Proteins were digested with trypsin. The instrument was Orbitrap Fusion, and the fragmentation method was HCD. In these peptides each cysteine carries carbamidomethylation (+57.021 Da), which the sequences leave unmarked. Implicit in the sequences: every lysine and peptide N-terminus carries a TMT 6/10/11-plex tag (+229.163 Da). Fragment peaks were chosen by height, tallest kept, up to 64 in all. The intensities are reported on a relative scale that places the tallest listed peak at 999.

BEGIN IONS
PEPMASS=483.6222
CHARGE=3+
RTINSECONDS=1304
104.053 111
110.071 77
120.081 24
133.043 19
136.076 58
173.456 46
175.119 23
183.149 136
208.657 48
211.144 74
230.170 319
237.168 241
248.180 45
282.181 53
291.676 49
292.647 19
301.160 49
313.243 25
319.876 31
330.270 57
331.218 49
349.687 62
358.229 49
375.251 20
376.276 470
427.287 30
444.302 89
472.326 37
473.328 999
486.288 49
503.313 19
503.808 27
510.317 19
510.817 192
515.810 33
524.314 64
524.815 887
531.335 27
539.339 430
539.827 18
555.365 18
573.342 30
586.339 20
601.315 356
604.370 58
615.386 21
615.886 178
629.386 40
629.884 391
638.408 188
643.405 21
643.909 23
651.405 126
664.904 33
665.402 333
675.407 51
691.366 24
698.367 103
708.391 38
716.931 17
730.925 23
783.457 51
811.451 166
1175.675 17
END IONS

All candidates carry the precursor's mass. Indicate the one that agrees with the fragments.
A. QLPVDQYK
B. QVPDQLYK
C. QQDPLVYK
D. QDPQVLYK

Candidate C.

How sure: near certain, 99%
Marked peaks:
| m/z | ion |
|---|---|
| 136.076 | imm. Y |
| 230.170 | intact tag |
| 358.229 | b1 |
| 376.276 | y1 |
| 486.288 | b2 |
| 539.339 | y2 |
| 601.315 | b3 |
| 638.408 | y3 |
| 698.367 | b4 |
| 783.457 | a5 |
| 811.451 | b5 |
Apparently also in the isolation window: TISCKPLAMPK (4+, m/z 484.04): b2 444.302, y2 473.328, b3 531.335, y3 604.370, y4 675.407, b4 691.366